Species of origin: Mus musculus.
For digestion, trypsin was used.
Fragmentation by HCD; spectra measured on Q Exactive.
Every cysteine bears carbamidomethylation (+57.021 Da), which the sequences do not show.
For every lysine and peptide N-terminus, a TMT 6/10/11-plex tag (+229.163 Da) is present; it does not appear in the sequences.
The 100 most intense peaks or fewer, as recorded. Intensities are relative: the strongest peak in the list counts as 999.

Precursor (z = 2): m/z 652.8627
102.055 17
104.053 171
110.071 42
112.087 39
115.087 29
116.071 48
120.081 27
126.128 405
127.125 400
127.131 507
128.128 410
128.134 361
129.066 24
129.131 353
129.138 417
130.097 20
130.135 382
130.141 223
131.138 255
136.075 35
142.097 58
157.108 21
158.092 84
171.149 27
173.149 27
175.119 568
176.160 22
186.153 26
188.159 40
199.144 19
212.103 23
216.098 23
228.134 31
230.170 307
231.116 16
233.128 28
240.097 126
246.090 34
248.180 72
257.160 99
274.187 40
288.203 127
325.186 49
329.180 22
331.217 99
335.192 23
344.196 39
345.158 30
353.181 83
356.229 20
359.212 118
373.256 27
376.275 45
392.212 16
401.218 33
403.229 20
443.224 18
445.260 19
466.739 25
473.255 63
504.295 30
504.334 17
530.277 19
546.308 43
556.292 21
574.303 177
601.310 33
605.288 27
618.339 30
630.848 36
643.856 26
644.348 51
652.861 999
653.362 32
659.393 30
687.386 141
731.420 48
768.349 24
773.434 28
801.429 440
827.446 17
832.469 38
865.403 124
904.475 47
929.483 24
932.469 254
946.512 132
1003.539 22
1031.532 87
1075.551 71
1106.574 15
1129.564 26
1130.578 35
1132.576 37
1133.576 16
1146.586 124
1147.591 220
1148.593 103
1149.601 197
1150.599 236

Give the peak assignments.
y1 = 175.119, y2 = 274.187, y3 = 373.256, y4 = 504.295, y5 = 618.339, y6 = 731.420, y7 = 832.469, y8 = 946.512, b1 = 359.212, b2 = 473.255, b3 = 574.303, b4 = 687.386, b5 = 801.429, b6 = 932.469, b7 = 1031.532, y1-H2O = 157.108, y1-NH3 = 158.092, y2-NH3 = 257.160, y3-NH3 = 356.229, y5-NH3 = 601.310, y8-NH3 = 929.483, b3-H2O = 556.292, a1 = 331.217, a2 = 445.260, a3 = 546.308, a4 = 659.393, a5 = 773.434, a6 = 904.475, a7 = 1003.539, precursor-H2O^2+ = 643.856, precursor-NH3^2+ = 644.348, precursor^2+ = 652.861, internal VV-CO = 171.149, internal VV = 199.144, internal NT = 216.098, internal LN = 228.134, internal MV = 231.116, internal NM = 246.090, internal NTL = 329.180, internal NMV = 345.158, internal NTLN = 443.224, immonium E = 102.055, immonium M = 104.053, immonium R-NH3 = 112.087, intact tag = 230.170, reporter = 126.128, reporter = 127.125, reporter = 127.131, reporter = 128.128, reporter = 128.134, reporter = 129.131, reporter = 129.138, reporter = 130.135, reporter = 130.141, reporter = 131.138, precursor^2+ isotope = 653.362

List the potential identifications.
1) ENTLNMVVR 99%

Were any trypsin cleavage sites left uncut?
None.

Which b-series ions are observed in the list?
b1, b2, b3, b4, b5, b6 and b7.

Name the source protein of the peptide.
Serine protease HTRA1 (Htra1, Q9R118), residues 455 to 463.

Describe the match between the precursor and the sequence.
Against the calculated m/z of 652.8633, the error is -1.0 ppm.